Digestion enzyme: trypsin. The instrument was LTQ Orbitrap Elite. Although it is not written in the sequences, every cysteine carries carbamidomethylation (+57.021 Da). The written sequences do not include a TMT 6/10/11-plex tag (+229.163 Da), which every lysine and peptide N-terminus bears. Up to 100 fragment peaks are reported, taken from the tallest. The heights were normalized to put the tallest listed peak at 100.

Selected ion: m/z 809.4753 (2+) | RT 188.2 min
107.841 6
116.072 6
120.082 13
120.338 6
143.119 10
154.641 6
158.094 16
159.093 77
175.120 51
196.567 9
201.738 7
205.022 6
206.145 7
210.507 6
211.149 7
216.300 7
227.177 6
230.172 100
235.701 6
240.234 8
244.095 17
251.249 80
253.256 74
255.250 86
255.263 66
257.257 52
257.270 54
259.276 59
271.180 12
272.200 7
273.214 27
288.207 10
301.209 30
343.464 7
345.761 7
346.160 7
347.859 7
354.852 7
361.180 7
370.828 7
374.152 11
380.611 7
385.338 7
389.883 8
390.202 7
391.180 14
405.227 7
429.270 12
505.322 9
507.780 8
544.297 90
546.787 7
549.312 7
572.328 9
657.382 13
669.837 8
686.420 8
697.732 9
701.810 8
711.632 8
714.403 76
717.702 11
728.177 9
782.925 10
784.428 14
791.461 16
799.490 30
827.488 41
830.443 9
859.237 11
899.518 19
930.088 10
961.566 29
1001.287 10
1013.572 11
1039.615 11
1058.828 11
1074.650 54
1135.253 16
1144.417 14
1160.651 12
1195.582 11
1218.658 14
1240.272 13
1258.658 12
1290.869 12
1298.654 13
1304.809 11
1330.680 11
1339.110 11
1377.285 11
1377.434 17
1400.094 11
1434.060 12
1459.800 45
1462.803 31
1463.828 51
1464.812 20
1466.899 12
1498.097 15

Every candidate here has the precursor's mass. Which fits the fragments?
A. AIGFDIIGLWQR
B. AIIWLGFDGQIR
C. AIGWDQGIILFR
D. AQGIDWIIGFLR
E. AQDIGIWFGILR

Answer: E (AQDIGIWFGILR). Matched b and y ion counts: 2 for A, 3 for B, 4 for C, 6 for D and 12 for E.

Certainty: confident
Peaks accounted for: 120.082 imm. F; 158.094 y1-NH3; 159.093 imm. W; 175.120 y1; 230.172 intact tag; 271.180 y2-NH3; 273.214 a1; 288.207 y2; 301.209 b1; 391.180 WFG internal; 429.270 b2; 544.297 b3; 657.382 b4; 714.403 b5; 791.461 y6; 799.490 a6; 827.488 b6; 961.566 y8; 1013.572 b7; 1074.650 y9